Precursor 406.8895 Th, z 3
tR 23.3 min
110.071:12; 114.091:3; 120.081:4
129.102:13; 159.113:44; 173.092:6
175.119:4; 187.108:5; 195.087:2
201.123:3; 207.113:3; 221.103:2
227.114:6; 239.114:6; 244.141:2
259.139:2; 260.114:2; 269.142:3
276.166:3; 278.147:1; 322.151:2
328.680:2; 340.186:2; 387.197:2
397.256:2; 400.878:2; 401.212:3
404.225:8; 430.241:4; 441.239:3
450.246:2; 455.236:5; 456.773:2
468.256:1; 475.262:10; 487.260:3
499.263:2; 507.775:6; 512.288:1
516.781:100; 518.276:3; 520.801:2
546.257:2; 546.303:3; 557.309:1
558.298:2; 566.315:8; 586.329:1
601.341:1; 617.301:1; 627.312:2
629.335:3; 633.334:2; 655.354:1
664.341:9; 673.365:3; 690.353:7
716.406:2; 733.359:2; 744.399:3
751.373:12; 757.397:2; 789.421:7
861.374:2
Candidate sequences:
#1 SVSRVGSAAQTR (99%)
Calculated monoisotopic mass: 1217.6476 Da
Precursor error: -0.8 ppm
Bond coverage: 10 of 11
From protein: ATP synthase F(1) complex subunit alpha, mitochondrial (ATP5F1A, P25705)
Residues: 413-424
Measured neutral mass: 1217.647 Da
Peak labels: a2 (159.113); y1 (175.119); b2 (187.108); b4-NH3^2 (207.113); internal SR (244.141); y2-NH3 (259.139); y2 (276.166); y3-NH3 (387.197); precursor-NH3^3 (401.212); y3 (404.225); b4 (430.241); y4 (475.262); y10-H2O^2 (507.775); y10^2 (516.781); y5 (546.303); y11-H2O^2 (557.309); y11^2 (566.315); b6 (586.329); y6 (633.334); b7-H2O (655.354); b7 (673.365); y7 (690.353); a8 (716.406); b8 (744.399); y8 (789.421)

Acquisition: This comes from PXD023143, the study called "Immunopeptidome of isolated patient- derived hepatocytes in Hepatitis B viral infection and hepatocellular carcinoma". Organism: Homo sapiens. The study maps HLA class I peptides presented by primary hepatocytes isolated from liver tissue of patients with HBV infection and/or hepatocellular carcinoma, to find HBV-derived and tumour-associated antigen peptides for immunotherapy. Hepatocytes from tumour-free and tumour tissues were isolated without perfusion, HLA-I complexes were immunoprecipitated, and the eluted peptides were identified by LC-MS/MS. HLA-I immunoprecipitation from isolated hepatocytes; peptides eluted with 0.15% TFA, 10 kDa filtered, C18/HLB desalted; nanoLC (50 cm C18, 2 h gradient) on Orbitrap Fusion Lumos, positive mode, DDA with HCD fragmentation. Sample conditions: extract: HLA-I bound peptides (immunoprecipitation). No protease was used to prepare these peptides. Fragmentation was carried out by HCD, with Orbitrap Fusion Lumos as the instrument.